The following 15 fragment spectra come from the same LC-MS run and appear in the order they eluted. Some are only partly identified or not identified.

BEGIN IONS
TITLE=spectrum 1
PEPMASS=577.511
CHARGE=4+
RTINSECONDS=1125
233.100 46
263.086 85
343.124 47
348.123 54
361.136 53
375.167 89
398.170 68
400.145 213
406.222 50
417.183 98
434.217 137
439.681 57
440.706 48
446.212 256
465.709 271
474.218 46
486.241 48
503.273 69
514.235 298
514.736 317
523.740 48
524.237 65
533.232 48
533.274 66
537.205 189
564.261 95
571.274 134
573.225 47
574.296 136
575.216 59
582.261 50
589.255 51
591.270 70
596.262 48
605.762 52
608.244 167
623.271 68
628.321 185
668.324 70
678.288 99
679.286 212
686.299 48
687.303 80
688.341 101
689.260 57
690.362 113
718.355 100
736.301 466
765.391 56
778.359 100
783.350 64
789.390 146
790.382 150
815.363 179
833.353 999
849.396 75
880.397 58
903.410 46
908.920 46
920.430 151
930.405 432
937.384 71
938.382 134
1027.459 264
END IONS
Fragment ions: y2 = 263.086, b4-H2O = 343.124, int SQ(+0.98)M = 348.123, b4 = 361.136, int PNY = 375.167, y3 = 400.145, y8^2 = 417.183, int PGAAH = 434.217, y9^2 = 465.709, y10^2 = 514.235, b10-H2O^2 = 514.736, b10^2 = 523.740, y4 = 537.205, int PGAAHH = 571.274, b6-H2O = 575.216, b11-H2O^2 = 596.262, y5 = 608.244, y6 = 679.286, b7-H2O = 689.260, y7 = 736.301, y8 = 833.353, y16-NH3^2 = 849.396, y9 = 930.405, y10 = 1027.459
Putative peptide: SGSQ(+0.98)MTNKPNYAPPPGAAHHDE
Certainty: medium, 65%
Alternatives: SGSQMTN(+0.98)KPNYAPPPGAAHHDE [very low, 15%]; SGSQMTNKPN(+0.98)YAPPPGAAHHDE [very low, 5%]
The peaks do not settle the modification site.
Observed mass: 2306.015 Da

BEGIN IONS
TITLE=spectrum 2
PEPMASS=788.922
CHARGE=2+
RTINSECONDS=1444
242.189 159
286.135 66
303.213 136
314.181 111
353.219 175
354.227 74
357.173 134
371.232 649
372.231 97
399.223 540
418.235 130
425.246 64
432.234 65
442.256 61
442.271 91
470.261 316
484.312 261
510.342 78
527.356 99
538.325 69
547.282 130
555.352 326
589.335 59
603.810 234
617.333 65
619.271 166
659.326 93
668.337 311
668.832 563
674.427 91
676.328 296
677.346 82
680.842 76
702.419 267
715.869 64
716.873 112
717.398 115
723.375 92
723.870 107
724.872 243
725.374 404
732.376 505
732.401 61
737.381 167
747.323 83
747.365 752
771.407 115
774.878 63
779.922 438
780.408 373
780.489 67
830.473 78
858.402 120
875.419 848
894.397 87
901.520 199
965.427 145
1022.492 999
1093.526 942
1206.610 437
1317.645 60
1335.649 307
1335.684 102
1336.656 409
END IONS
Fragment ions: no ion series assigned
Putative peptide: unknown
Observed mass: 1575.829 Da

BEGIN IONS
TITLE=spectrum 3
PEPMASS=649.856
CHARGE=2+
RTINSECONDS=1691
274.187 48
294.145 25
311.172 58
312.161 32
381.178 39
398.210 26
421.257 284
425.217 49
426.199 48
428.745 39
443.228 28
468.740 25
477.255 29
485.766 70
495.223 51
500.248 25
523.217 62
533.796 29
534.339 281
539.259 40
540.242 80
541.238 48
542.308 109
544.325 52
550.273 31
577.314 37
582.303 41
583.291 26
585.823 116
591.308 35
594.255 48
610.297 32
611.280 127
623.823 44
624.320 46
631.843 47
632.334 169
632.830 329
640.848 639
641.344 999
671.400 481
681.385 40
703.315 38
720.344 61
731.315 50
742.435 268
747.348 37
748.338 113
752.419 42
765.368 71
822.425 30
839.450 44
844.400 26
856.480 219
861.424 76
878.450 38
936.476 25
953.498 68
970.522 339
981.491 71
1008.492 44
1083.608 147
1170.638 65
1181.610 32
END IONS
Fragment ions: no ion series assigned
Putative peptide: no reliable match
Observed mass: 1297.697 Da

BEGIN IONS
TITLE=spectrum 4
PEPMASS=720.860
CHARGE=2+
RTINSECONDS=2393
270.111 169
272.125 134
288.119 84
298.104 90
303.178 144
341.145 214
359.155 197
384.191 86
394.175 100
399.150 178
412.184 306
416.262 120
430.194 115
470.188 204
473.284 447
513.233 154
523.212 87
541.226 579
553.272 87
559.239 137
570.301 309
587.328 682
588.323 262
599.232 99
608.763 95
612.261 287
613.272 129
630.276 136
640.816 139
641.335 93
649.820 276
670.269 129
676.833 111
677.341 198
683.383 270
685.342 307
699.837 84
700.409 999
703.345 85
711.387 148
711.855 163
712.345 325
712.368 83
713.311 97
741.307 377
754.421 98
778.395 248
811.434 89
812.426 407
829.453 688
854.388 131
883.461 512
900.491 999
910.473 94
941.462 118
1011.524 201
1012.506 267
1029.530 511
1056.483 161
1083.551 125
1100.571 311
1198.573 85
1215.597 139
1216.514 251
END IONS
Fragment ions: int AT(-18.01)D = 270.111, int AEA = 272.125, y2 = 303.178, b4 = 341.145, a5 = 384.191, b5-H2O = 394.175, int T(-18.01)DAE = 399.150, b5 = 412.184, y3 = 416.262, y4 = 473.284, a6 = 513.233, b6-H2O = 523.212, b6 = 541.226, y5-NH3 = 570.301, y5 = 587.328, b7 = 612.261, y12-H2O^2 = 640.816, y12^2 = 649.820, y13-NH3^2 = 676.833, y6-NH3 = 683.383, y13^2 = 685.342, y6 = 700.409, precursor-H2O^2 = 711.855, precursor-NH3^2 = 712.345, a8 = 713.311, b8 = 741.307, y7-NH3 = 812.426, y7 = 829.453, b9 = 854.388, y8-NH3 = 883.461, y8 = 900.491, y9-H2O = 1011.524, y9-NH3 = 1012.506, y9 = 1029.530, y10-NH3 = 1083.551, y10 = 1100.571, y11-NH3 = 1198.573, y11 = 1215.597
Putative peptide: AAT(-18.01)DAEAELNGLQR
Certainty: fairly high, 90%
Theoretical neutral mass: 1439.7005 Da
Intensity explained: 76%
Observed mass: 1439.705 Da

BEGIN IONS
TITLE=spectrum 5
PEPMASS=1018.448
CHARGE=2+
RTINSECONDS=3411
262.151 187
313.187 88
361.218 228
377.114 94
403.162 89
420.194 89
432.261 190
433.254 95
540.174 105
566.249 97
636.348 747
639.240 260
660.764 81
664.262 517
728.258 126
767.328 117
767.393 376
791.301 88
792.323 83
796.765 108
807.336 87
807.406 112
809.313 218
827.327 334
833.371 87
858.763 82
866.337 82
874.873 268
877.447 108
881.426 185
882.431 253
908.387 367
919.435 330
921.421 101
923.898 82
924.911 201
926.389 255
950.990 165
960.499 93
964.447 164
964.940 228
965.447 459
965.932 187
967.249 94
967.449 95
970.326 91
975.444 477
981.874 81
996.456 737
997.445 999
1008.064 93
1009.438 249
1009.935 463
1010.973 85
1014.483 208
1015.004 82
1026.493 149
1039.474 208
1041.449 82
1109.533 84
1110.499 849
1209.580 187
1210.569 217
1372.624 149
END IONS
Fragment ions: y2 = 262.151, y3 = 361.218, int C(+57.02)TD = 377.114, y4 = 432.261, int C(+57.02)TDY = 540.174, y6 = 636.348, b6 = 664.262, y7 = 767.393, b7-H2O = 809.313, b7 = 827.327, y15^2 = 874.873, y8 = 881.426, b8-H2O = 908.387, b8 = 926.389, y17-H2O^2 = 965.932, y9 = 996.456, precursor-H2O^2 = 1009.438, precursor-NH3^2 = 1009.935, y10 = 1110.499, y11 = 1209.580, y12 = 1372.624
Putative peptide: STVC(+57.02)TDYVNN(+0.98)NMGFAVSR
Certainty: fairly high, 85%
Alternatives: STVC(+57.02)TDYVNNN(+0.98)MGFAVSR [very low, 10%]
The peaks do not settle the modification site.
Theoretical neutral mass: 2034.8775 Da
Intensity explained: 50%
Observed mass: 2034.881 Da

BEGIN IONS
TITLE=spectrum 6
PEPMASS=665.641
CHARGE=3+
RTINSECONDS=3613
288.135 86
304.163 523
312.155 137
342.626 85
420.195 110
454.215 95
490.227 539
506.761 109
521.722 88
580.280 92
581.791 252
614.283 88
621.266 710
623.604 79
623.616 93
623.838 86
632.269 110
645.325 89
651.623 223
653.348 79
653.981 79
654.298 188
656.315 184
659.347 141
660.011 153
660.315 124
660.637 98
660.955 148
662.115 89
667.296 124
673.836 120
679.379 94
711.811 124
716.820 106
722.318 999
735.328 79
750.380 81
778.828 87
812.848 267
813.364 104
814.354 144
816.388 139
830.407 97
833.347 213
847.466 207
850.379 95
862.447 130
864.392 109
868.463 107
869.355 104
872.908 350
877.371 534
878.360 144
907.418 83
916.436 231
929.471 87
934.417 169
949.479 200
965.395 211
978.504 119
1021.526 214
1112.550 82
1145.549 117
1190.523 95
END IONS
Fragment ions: no ion series assigned
Putative peptide: no confident match
Observed mass: 1993.901 Da

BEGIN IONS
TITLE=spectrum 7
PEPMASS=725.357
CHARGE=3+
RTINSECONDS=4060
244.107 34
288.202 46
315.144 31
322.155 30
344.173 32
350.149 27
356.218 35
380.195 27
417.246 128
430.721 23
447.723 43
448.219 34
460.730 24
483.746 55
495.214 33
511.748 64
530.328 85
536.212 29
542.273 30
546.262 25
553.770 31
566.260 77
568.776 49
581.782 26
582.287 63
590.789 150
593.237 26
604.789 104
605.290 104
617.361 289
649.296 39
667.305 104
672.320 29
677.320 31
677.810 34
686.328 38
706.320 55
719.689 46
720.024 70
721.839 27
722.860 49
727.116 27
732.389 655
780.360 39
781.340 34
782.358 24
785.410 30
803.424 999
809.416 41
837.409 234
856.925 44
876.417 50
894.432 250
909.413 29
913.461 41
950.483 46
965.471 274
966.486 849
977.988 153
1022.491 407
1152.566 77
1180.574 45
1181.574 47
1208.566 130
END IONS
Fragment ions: no ion series assigned
Putative peptide: not identified
Observed mass: 2173.049 Da

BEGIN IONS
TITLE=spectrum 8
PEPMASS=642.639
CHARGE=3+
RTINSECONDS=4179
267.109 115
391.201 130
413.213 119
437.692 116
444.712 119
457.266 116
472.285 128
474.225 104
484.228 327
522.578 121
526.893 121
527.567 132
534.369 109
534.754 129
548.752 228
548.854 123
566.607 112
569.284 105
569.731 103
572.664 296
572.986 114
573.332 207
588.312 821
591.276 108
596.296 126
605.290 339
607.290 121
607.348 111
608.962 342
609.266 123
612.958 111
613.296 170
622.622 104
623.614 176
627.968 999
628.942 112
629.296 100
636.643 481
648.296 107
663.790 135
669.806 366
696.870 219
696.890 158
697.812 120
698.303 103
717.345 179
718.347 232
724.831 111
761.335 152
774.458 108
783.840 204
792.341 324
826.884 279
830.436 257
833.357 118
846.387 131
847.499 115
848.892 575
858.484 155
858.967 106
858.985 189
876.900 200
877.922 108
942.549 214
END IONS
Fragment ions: b4 = 472.285, b8^2 = 484.228, b9^2 = 548.752, y5 = 588.312, b10^2 = 605.290, y15^3 = 608.962, precursor-H2O^3 = 636.643, y11^2 = 663.790, b11^2 = 669.806, y6 = 717.345, y13-NH3^2 = 783.840, y13^2 = 792.341, y7 = 830.436, y14^2 = 848.892
Putative peptide: TKLEQTLDELEGNLER plus a calcium ion in place of two protons (+37.947 Da), site not determined
Certainty: low, 45%
Alternatives: TKLEQTLDEIEGNLER, carrying a calcium ion in place of two protons (+37.947 Da) at an undetermined site [low, 45%]
Mass alone cannot separate the I and L versions.
Observed mass: 1924.895 Da

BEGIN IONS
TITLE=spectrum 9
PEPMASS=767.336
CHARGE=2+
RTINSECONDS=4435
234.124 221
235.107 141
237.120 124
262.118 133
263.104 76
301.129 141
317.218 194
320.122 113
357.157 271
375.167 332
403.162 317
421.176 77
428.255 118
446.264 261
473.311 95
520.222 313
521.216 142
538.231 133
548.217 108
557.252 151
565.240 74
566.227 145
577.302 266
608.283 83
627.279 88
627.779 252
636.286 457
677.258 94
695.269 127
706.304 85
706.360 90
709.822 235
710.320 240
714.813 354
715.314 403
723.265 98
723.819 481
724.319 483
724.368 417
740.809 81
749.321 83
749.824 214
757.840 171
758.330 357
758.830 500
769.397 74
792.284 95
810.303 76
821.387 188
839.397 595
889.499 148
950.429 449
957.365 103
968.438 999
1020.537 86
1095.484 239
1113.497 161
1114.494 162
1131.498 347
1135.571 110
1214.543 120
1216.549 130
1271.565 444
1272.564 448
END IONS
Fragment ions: no ion series assigned
Putative peptide: unknown
Observed mass: 1532.657 Da

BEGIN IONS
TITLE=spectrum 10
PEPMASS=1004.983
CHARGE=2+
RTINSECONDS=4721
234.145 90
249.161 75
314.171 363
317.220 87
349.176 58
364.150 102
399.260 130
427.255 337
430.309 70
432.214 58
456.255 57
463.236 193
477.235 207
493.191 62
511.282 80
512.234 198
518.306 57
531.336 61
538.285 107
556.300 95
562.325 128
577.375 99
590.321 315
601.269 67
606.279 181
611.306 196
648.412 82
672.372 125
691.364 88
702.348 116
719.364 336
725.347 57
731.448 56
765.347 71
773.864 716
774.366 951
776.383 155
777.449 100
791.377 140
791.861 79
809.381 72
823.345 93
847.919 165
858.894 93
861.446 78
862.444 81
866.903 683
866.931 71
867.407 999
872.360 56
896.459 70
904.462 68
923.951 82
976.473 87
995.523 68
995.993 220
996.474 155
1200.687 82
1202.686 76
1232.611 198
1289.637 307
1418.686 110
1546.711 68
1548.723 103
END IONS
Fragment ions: b3 = 314.171, y3 = 317.220, a4 = 399.260, b4 = 427.255, y4 = 430.309, a5 = 562.325, y5 = 577.375, b5 = 590.321, y6 = 648.412, a6 = 691.364, b6 = 719.364, b7 = 776.383, y7 = 777.449, y14^2 = 791.377, y15^2 = 847.919, y16^2 = 904.462, precursor-NH3^2 = 995.993, y11 = 1232.611, y12 = 1289.637, y13 = 1418.686
Putative peptide: AELLYEGPQDDEAFLGIK isolated at M+1
Certainty: fairly high, 90%
Theoretical neutral mass: 2006.9837 Da
Intensity explained: 33%
Observed mass: 2007.951 Da (M+1 peak)

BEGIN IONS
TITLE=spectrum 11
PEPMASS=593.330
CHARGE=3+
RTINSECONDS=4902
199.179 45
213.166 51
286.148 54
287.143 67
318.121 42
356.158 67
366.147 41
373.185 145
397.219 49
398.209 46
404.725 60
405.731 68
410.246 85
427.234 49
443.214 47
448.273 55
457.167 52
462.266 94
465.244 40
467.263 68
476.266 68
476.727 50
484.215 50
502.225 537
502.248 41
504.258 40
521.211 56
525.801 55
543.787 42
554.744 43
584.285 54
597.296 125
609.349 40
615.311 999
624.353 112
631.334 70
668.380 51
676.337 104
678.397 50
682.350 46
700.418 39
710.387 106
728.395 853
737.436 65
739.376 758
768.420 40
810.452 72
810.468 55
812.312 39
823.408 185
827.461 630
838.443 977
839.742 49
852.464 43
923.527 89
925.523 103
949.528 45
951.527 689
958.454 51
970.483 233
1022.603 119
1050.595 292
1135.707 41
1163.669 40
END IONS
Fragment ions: y2-H2O = 286.148, y3-NH3 = 356.158, y3 = 373.185, b4 = 410.246, int DDVL = 443.214, y8-NH3^2 = 462.266, b9-H2O^2 = 467.263, b9^2 = 476.266, y4-H2O = 484.215, y4 = 502.225, b10^2 = 525.801, y5-H2O = 597.296, y5 = 615.311, b6 = 624.353, int PVRVDD = 682.350, y6-H2O = 710.387, y6 = 728.395, b7 = 739.376, a8 = 810.452, y7 = 827.461, b8 = 838.443, y15-NH3^2 = 852.464, y8-NH3 = 923.527, b9 = 951.527, y9-NH3 = 1022.603, b10 = 1050.595, b11 = 1163.669
Putative peptide: GPVRVDDVLVLLES(-18.01)ER
Certainty: low, 45%
Alternatives: GPVRVDDVLVLLESE(-18.01)R [low, 45%]
The peaks do not settle the modification site.
Observed mass: 1776.968 Da

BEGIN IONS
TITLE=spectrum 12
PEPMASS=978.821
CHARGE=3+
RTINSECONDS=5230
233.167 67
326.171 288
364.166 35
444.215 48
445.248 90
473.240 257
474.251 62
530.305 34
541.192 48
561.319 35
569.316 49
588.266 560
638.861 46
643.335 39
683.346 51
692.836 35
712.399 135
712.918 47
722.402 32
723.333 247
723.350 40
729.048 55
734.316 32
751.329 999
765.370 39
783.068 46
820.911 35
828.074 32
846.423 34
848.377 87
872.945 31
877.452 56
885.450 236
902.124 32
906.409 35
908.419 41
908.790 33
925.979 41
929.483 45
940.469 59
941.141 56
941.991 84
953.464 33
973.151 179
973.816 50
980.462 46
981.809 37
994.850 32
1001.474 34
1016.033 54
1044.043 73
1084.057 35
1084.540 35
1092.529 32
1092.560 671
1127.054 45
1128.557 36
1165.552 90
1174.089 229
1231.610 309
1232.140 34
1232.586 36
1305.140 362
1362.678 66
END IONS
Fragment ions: b3 = 326.171, a4 = 445.248, b4 = 473.240, b5 = 588.266, a6 = 723.333, b6 = 751.329, b7 = 848.377, y17^2 = 885.450, y26^3 = 940.469, y18^2 = 941.991, precursor-NH3^3 = 973.151, y20^2 = 1044.043, y21-NH3^2 = 1084.057, y21^2 = 1092.560, b10 = 1165.552, y22^2 = 1174.089, y23^2 = 1231.610, y24^2 = 1305.140
Putative peptide: DPLFDYPGFIASADFRPTIIDIGGGQK, carrying an aluminium ion in place of three protons (+23.958 Da) at an undetermined site
Certainty: low, 40%
Alternatives: another sequence or form [low, 60%]
Observed mass: 2933.441 Da

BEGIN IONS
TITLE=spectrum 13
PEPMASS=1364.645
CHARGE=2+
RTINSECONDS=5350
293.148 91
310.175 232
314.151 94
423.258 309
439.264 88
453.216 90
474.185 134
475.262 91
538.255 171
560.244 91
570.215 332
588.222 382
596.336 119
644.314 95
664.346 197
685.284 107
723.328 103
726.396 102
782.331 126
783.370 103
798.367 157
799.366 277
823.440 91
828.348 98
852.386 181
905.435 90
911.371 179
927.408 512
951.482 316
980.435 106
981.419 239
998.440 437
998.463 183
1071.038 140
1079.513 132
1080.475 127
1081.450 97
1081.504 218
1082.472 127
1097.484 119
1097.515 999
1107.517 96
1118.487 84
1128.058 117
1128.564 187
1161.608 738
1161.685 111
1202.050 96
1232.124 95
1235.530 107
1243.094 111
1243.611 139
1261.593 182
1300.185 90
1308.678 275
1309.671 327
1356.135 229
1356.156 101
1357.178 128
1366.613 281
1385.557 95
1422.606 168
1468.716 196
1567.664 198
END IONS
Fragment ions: no ion series assigned
Putative peptide: no reliable match
Observed mass: 2727.275 Da

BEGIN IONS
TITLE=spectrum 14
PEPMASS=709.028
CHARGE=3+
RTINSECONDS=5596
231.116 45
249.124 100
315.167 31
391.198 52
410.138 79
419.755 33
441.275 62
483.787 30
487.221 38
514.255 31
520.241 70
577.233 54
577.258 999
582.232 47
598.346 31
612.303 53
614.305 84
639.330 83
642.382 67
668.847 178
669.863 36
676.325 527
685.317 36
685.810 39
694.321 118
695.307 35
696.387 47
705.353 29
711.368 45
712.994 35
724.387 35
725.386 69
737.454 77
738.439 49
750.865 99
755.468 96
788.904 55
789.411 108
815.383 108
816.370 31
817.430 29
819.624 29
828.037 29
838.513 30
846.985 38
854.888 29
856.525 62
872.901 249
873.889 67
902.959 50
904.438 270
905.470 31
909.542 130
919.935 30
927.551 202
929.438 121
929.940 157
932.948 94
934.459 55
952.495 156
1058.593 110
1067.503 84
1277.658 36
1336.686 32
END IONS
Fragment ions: y3 = 391.198, int MYD = 410.138, b7-H2O^2 = 419.755, y4 = 520.241, y5 = 577.258, b5 = 642.382, b11^2 = 668.847, y6 = 676.325, y12^2 = 685.810, b12^2 = 725.386, b6-H2O = 737.454, b6-NH3 = 738.439, b6 = 755.468, y7 = 789.411, b7-H2O = 838.513, b7 = 856.525, y8 = 904.438, b8-H2O = 909.542, b8 = 927.551, b9 = 1058.593, y9 = 1067.503, b11 = 1336.686
Putative peptide: ELTK(+57.02)LLTAMYDLVGETDR
Certainty: medium, 65%
Alternatives: (+57.02)-ELTKLLTAMYDLVGETDR [very low, 5%]; another sequence or form [very low, 30%]
The peaks do not settle the modification site.
Observed mass: 2124.062 Da

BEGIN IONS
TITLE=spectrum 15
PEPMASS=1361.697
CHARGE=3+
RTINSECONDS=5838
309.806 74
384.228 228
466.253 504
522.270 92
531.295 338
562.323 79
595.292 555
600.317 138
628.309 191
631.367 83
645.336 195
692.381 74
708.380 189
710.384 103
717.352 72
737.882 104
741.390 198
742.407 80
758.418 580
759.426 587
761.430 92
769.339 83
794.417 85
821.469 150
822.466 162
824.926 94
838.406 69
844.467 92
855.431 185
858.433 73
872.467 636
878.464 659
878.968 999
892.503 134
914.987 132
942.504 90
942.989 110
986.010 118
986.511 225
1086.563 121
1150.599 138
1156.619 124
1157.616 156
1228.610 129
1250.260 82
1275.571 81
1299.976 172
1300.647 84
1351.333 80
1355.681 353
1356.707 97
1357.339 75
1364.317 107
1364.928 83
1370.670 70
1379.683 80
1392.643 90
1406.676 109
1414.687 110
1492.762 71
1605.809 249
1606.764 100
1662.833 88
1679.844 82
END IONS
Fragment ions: b4 = 384.228, y4 = 466.253, b5 = 531.295, y5 = 595.292, b6-H2O = 628.309, y6 = 708.380, b7-H2O = 741.390, y7 = 821.469, b8-H2O = 855.431, y16^2 = 878.968, y8 = 892.503, y18^2 = 942.989, y19^2 = 986.511, y21^2 = 1086.563, y22^2 = 1150.599, y10 = 1156.619, y10 isotope = 1157.616, b11 = 1228.610, precursor-H2O^3 = 1355.681, b12 = 1414.687, y28^2 = 1492.762, y30^2 = 1605.809, y31^2 = 1662.833
Putative peptide: ALQAFDLNPEEWGVNVQSLSGAPAN(+0.98)FAVYTALLEPHGR
Certainty: medium, 70%
Alternatives: another sequence or form [very low, 30%]
Observed mass: 4082.069 Da

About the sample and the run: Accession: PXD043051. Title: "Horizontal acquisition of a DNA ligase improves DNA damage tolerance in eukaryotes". The origin of the sample is Adineta vaga. Sample details: material: whole animal soluble protein extract. Protease used: trypsin. Instrument used: timsTOF Pro.